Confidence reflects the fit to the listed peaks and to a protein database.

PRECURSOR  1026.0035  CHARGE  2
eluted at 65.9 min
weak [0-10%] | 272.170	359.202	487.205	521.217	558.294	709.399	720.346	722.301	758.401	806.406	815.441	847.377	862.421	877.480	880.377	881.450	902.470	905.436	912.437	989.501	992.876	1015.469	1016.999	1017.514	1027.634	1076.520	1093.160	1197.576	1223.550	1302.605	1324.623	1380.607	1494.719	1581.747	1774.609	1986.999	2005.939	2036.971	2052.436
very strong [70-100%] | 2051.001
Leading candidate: LQLDGSLTM[Oxidation]SSSGSLQASPR
How sure: very high
Modified residues: oxidation on M9; Elemental formula: C83H143N25O33S; Error: -3.7 ppm; Matched intensity: 78%; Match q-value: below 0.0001
Explained peaks: 272.170 y2, 359.202 y3, 558.294 y5, 709.399 b7-H2O, 758.401 y7, 815.441 y8, 902.470 y9, 905.436 y18^2+, 989.501 y10, 1016.999 precursor-H2O^2+, 1017.514 precursor-NH3^2+, 1076.520 y11, 1223.550 y12, 1324.623 y13, 1380.607 b14, 1581.747 y16, 2051.001 precursor

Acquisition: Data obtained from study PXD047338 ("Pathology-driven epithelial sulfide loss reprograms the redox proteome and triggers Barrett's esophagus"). Sample organism: Homo sapiens. Sample conditions: material: esophageal biopsy. Digestion of the proteins employed trypsin. Recorded on timsTOF Pro 2.